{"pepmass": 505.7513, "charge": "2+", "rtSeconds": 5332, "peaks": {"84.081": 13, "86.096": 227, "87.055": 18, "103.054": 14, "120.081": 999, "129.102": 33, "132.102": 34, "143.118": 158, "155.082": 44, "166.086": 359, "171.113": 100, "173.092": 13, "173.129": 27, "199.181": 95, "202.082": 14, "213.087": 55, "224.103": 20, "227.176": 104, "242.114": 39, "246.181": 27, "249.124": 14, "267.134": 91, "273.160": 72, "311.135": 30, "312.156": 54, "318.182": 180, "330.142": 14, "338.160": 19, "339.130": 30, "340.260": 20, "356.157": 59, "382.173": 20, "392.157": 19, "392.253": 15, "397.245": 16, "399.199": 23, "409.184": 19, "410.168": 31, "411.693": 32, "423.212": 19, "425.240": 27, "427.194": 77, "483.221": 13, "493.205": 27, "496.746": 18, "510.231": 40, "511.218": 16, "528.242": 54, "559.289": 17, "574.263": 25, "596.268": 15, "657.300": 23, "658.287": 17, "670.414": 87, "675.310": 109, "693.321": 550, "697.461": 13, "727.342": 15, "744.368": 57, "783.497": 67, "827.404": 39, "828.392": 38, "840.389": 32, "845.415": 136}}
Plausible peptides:
#1 GLFPGSNATF | high, 99%
Modified residues: none | Molecular formula: C47H67N11O14 | Cleavages seen: 6 of 9 | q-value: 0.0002 | Source protein: tRNA N(3)-cytidine methyltransferase METTL8, mitochondrial (METTL8, Q9H825) | Taxon: Homo sapiens | Observed mass: 1009.488 Da
Peak assignments: 86.096 = immonium L/I | 87.055 = immonium N | 120.081 = immonium F | 143.118 = a2 | 155.082 = int(PG) | 166.086 = y1 | 171.113 = b2 | 173.092 = int(AT) | 202.082 = int(SN) | 224.103 = int(PGS-H2O) | 242.114 = int(PGS) | 249.124 = y2-H2O | 267.134 = y2 | 318.182 = b3 | 330.142 = int(GSNA) | 356.157 = int(PGSN) | 427.194 = int(PGSNA) | 496.746 = p-H2O^2 | 528.242 = int(PGSNAT) | 559.289 = b6 | 596.268 = y6 | 675.310 = y7-H2O | 693.321 = y7 | 727.342 = b8-NH3 | 744.368 = b8 | 827.404 = b9-H2O | 828.392 = b9-NH3 | 840.389 = y8 | 845.415 = b9

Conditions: Derived from Homo sapiens. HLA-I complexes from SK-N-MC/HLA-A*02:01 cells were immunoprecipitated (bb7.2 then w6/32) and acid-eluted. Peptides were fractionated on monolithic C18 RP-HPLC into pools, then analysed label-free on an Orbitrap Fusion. Sample conditions: run type: fraction series; strain: SK-N-MC expressing HLA-A*02:01; material: cells; health: Ewing sarcoma; treatment: interferon gamma; dose: 100 IU/mL; time: 24 h; extract: HLA class I peptides (bb7.2 immunoprecipitation); fraction: 6. These are peptides measured without any protease digest. Precursors were fragmented using HCD; instrument: Orbitrap Fusion.